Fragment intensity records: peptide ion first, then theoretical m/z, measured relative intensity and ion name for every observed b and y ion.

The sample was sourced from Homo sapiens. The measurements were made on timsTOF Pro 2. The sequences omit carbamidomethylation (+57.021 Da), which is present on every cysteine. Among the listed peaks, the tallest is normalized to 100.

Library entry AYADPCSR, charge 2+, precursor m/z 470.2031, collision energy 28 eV
235.108 <11> [b2]
262.151 <5> [y2]
306.145 <7> [b3]
421.172 <8> [b4]
422.182 <8> [y3]
518.225 <7> [b5]
519.234 <100> [y4]
634.261 <10> [y5]
705.298 <39> [y6]
868.362 <5> [y7]

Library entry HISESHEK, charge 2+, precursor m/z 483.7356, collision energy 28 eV
251.150 <76> [b2]
276.155 <14> [y2]
413.214 <26> [y3]
467.225 <38> [b4]
500.246 <56> [y4]
554.257 <74> [b5]
629.289 <35> [y5]
691.316 <11> [b6]
716.321 <73> [y6]
820.358 <11> [b7]
829.405 <100> [y7]

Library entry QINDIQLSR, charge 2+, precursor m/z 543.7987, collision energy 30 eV
242.150 <11> [b2]
262.151 <22> [y2]
356.193 <11> [b3]
375.235 <38> [y3]
471.220 <5> [b4]
503.294 <94> [y4]
584.304 <11> [b5]
616.378 <66> [y5]
731.405 <46> [y6]
825.446 <2> [b7]
845.448 <100> [y7]
912.479 <5> [b8]
958.532 <15> [y8]

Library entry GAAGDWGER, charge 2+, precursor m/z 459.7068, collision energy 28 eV
304.162 <18> [y2]
361.183 <36> [y3]
547.262 <90> [y4]
662.289 <77> [y5]
719.311 <100> [y6]
790.348 <93> [y7]